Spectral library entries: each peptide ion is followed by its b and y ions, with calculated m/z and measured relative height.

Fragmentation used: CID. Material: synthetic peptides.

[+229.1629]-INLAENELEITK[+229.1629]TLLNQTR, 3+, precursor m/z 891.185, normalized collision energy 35
1) 343.254 : 25 [b1]
2) 404.225 : 6 [y3]
3) 457.297 : 38 [b2]
4) 518.268 : 28 [y4]
5) 570.381 : 44 [b3]
6) 601.875 : 16 [y8^2+]
7) 631.352 : 34 [y5]
8) 641.418 : 50 [b4]
9) 652.398 : 31 [y9^2+]
10) 708.940 : 75 [y10^2+]
11) 744.436 : 28 [y6]
12) 770.461 : 56 [b5]
13) 773.462 : 25 [y11^2+]
14) 830.004 : 41 [y12^2+]
15) 845.484 : 50 [y7]
16) 884.504 : 6 [b6]
17) 894.525 : 3 [y13^2+]
18) 914.035 : 38 [b12^2+]
19) 951.547 : 41 [y14^2+]
20) 964.559 : 25 [b13^2+]
21) 1013.547 : 69 [b7]
22) 1016.068 : 44 [y15^2+]
23) 1021.101 : 41 [b14^2+]
24) 1051.586 : 44 [y16^2+]
25) 1077.643 : 47 [b15^2+]
26) 1108.128 : 44 [y17^2+]
27) 1126.631 : 28 [b8]
28) 1134.664 : 50 [b16^2+]
29) 1165.150 : 100 [y18^2+]
30) 1198.694 : 34 [b17^2+]
31) 1202.742 : 22 [y8]
32) 1249.218 : 72 [b18^2+]
33) 1255.673 : 59 [b9]
34) 1303.790 : 41 [y9]
35) 1368.757 : 19 [b10]
36) 1416.874 : 19 [y10]
37) 1469.805 : 6 [b11]
38) 1545.916 : 12 [y11]
39) 1659.000 : 6 [y12]

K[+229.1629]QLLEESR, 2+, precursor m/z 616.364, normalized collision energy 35
1) 175.119 : 3 [y1]
2) 262.151 : 65 [y2]
3) 356.750 : 2 [b4^2+]
4) 373.706 : 4 [y6^2+]
5) 391.194 : 30 [y3]
6) 421.271 : 3 [b5^2+]
7) 486.324 : 19 [b2]
8) 520.236 : 5 [y4]
9) 529.308 : 2 [b7^2+]
10) 599.408 : 42 [b3]
11) 633.320 : 6 [y5]
12) 712.492 : 29 [b4]
13) 746.404 : 7 [y6]
14) 841.534 : 55 [b5]
15) 874.463 : 2 [y7]
16) 970.577 : 100 [b6]
17) 1057.609 : 18 [b7]

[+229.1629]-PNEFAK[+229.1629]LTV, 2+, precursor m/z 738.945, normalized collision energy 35
1) 332.218 : 2 [y3]
2) 345.242 : 2 [y4^2+]
3) 380.760 : 10 [y5^2+]
4) 441.266 : 6 [b2]
5) 570.308 : 20 [b3]
6) 573.340 : 63 [b6^2+]
7) 575.837 : 1 [y8^2+]
8) 629.882 : 73 [b7^2+]
9) 680.405 : 100 [b8^2+]
10) 689.476 : 86 [y4]
11) 717.377 : 40 [b4]
12) 760.513 : 11 [y5]
13) 788.414 : 7 [b5]
14) 907.581 : 17 [y6]
15) 1036.624 : 9 [y7]
16) 1145.672 : 1 [b6]
17) 1150.667 : 2 [y8]

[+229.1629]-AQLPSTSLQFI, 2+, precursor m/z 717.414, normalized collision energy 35
1) 279.170 : 33 [y2]
2) 407.229 : 13 [y3]
3) 429.266 : 13 [b2]
4) 542.350 : 100 [b3]
5) 607.345 : 13 [y5]
6) 708.393 : 40 [y6]
7) 726.435 : 13 [b5]
8) 827.482 : 27 [b6]
9) 892.477 : 53 [y8]
10) 914.514 : 20 [b7]
11) 1027.599 : 47 [b8]
12) 1155.657 : 80 [b9]

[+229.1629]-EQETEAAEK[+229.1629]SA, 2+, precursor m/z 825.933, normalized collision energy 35
1) 359.213 : 12 [b1]
2) 403.234 : 1 [y6^2+]
3) 467.756 : 1 [y7^2+]
4) 487.271 : 14 [b2]
5) 534.345 : 28 [y3]
6) 582.801 : 8 [y9^2+]
7) 616.314 : 23 [b3]
8) 646.830 : 3 [y10^2+]
9) 663.387 : 18 [y4]
10) 717.362 : 31 [b4]
11) 734.425 : 26 [y5]
12) 737.893 : 100 [b9^2+]
13) 781.409 : 73 [b10^2+]
14) 805.462 : 46 [y6]
15) 846.404 : 22 [b5]
16) 917.441 : 15 [b6]
17) 934.504 : 17 [y7]
18) 988.478 : 16 [b7]
19) 1035.552 : 31 [y8]
20) 1117.521 : 23 [b8]
21) 1164.595 : 9 [y9]
22) 1292.653 : 14 [y10]

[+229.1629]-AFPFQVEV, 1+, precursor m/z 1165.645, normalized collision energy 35
1) 448.276 : 46 [b2]
2) 474.256 : 2 [y4]
3) 545.328 : 4 [b3]
4) 692.397 : 19 [b4]
5) 718.377 : 22 [y6]
6) 820.456 : 96 [b5]
7) 865.445 : 30 [y7]
8) 919.524 : 100 [b6]
9) 1048.567 : 100 [b7]

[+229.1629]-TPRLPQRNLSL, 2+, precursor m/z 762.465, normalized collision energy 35
1) 331.218 : 14 [b1]
2) 365.714 : 2 [y6^2+]
3) 461.787 : 2 [b6^2+]
4) 539.838 : 21 [b7^2+]
5) 548.833 : 9 [y9^2+]
6) 584.372 : 12 [b3]
7) 596.859 : 9 [b8^2+]
8) 597.359 : 19 [y10^2+]
9) 602.362 : 4 [y5]
10) 653.401 : 11 [b9^2+]
11) 696.917 : 35 [b10^2+]
12) 697.456 : 100 [b4]
13) 730.421 : 11 [y6]
14) 827.473 : 19 [y7]
15) 922.567 : 5 [b6]
16) 940.557 : 19 [y8]
17) 1193.711 : 7 [y10]

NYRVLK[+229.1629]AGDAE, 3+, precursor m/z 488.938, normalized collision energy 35
1) 148.060 : 5 [y1]
2) 219.098 : 7 [y2]
3) 278.114 : 2 [b2]
4) 334.124 : 1 [y3]
5) 391.146 : 4 [y4]
6) 410.224 : 3 [y6^2+]
7) 434.215 : 13 [b3]
8) 462.183 : 13 [y5]
9) 466.766 : 11 [y7^2+]
10) 502.316 : 24 [b6^2+]
11) 516.300 : 5 [y8^2+]
12) 533.283 : 4 [b4]
13) 537.835 : 36 [b7^2+]
14) 566.345 : 12 [b8^2+]
15) 594.351 : 23 [y9^2+]
16) 623.859 : 53 [b9^2+]
17) 646.367 : 4 [b5]
18) 659.377 : 100 [b10^2+]
19) 675.883 : 4 [y10^2+]
20) 819.441 : 1 [y6]

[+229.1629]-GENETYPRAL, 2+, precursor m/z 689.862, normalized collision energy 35
1) 287.192 : 6 [b1]
2) 359.240 : 8 [y3]
3) 360.706 : 2 [y6^2+]
4) 416.234 : 33 [b2]
5) 456.293 : 22 [y4]
6) 482.248 : 4 [y8^2+]
7) 530.277 : 22 [b3]
8) 546.770 : 4 [y9^2+]
9) 588.796 : 92 [b8^2+]
10) 619.356 : 18 [y5]
11) 624.315 : 92 [b9^2+]
12) 659.320 : 100 [b4]
13) 720.404 : 51 [y6]
14) 760.367 : 25 [b5]
15) 849.446 : 8 [y7]
16) 923.431 : 78 [b6]
17) 963.489 : 24 [y8]
18) 1020.484 : 4 [b7]
19) 1092.532 : 6 [y9]

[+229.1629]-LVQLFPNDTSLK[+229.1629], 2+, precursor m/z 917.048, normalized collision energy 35
1) 343.254 : 16 [b1]
2) 376.276 : 11 [y1]
3) 442.323 : 20 [b2]
4) 489.360 : 6 [y2]
5) 570.381 : 43 [b3]
6) 576.392 : 6 [y3]
7) 677.440 : 47 [y4]
8) 683.465 : 52 [b4]
9) 792.466 : 5 [y5]
10) 830.534 : 68 [b5]
11) 906.509 : 2 [y6]
12) 1003.562 : 100 [y7]
13) 1041.629 : 2 [b7]
14) 1150.631 : 41 [y8]
15) 1156.656 : 28 [b8]
16) 1257.704 : 2 [b9]
17) 1263.715 : 16 [y9]
18) 1344.736 : 2 [b10]
19) 1391.773 : 9 [y10]
20) 1457.820 : 4 [b11]
21) 1490.842 : 11 [y11]

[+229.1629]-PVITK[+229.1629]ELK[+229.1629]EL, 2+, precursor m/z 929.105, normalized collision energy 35
1) 426.291 : 20 [b2]
2) 499.344 : 3 [b5^2+]
3) 539.375 : 18 [b3]
4) 563.865 : 5 [b6^2+]
5) 609.397 : 2 [y6^2+]
6) 618.402 : 18 [y3]
7) 620.407 : 6 [b7^2+]
8) 640.423 : 7 [b4]
9) 659.921 : 8 [y7^2+]
10) 716.463 : 14 [y8^2+]
11) 731.486 : 24 [y4]
12) 765.997 : 2 [y9^2+]
13) 799.036 : 100 [b8^2+]
14) 860.529 : 17 [y5]
15) 863.558 : 94 [b9^2+]
16) 997.681 : 12 [b5]
17) 1126.724 : 26 [b6]
18) 1217.787 : 14 [y6]
19) 1239.808 : 16 [b7]
20) 1318.835 : 33 [y7]
21) 1431.919 : 17 [y8]
22) 1530.987 : 5 [y9]

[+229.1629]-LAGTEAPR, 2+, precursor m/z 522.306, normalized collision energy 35
1) 175.119 : 10 [y1]
2) 272.172 : 7 [y2]
3) 315.664 : 8 [y6^2+]
4) 343.254 : 79 [b1]
5) 414.291 : 12 [b2]
6) 471.313 : 4 [b3]
7) 472.251 : 2 [y4]
8) 572.361 : 6 [b4]
9) 573.299 : 3 [y5]
10) 630.321 : 12 [y6]
11) 701.403 : 100 [b5]
12) 772.440 : 36 [b6]
13) 869.493 : 5 [b7]

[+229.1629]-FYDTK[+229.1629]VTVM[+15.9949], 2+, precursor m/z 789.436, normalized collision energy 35
1) 377.239 : 7 [b1]
2) 540.302 : 7 [b2]
3) 557.321 : 19 [b5^2+]
4) 606.855 : 36 [b6^2+]
5) 655.329 : 79 [b3]
6) 657.379 : 64 [b7^2+]
7) 706.913 : 100 [b8^2+]
8) 756.377 : 2 [b4]
9) 923.543 : 45 [y6]
10) 1038.570 : 5 [y7]
11) 1113.635 : 5 [b5]
12) 1201.634 : 7 [y8]
13) 1212.703 : 5 [b6]

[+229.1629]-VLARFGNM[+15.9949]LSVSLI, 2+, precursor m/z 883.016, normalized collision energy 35
1) 624.360 : 12 [b9^2+]
2) 667.876 : 31 [b10^2+]
3) 669.461 : 6 [b4]
4) 717.410 : 50 [b11^2+]
5) 760.926 : 100 [b12^2+]
6) 816.529 : 12 [b5]
7) 817.469 : 50 [b13^2+]
8) 873.551 : 12 [b6]
9) 1436.793 : 6 [y13]